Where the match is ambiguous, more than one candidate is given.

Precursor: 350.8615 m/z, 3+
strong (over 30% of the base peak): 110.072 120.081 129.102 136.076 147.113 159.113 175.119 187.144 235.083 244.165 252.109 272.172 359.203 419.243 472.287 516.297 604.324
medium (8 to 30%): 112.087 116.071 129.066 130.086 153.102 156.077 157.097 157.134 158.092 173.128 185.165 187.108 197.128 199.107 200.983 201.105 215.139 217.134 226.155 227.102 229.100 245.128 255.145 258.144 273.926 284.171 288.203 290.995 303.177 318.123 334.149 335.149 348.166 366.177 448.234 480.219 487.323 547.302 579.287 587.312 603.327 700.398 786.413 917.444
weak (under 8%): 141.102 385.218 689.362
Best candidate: VNHLDISPR
Reliability: near certain, 99%
Other candidates: nothing close
Mods: none; Elemental formula: C45H75N15O14; Calculated monoisotopic mass: 1049.5618 Da; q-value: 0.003; Observed mass: 1049.563 Da; Residues the ladder does not order: V1-H3
Peak labels:
110.072: imm H
112.087: imm R-NH3
158.092: y1-NH3
175.119: y1
255.145: y2-NH3
272.172: y2
334.149: b3-NH3
359.203: y3
366.177: internal HLD
472.287: y4
480.219: internal NHLD
579.287: b5
587.312: y5
700.398: y6

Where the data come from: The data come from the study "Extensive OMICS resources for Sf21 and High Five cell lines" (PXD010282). The study covers Spodoptera frugiperda and Trichoplusia ni. Sample details: strain: Sf21; material: cells; extract: tryptic peptides, high pH reversed-phase prefractionated; method: MaxQuant Andromeda peak list, HCD FTMS. Proteins were subjected to digestion with trypsin. Peaks come from MaxQuant's processed lists, in which most multiply charged fragments are given as 1+.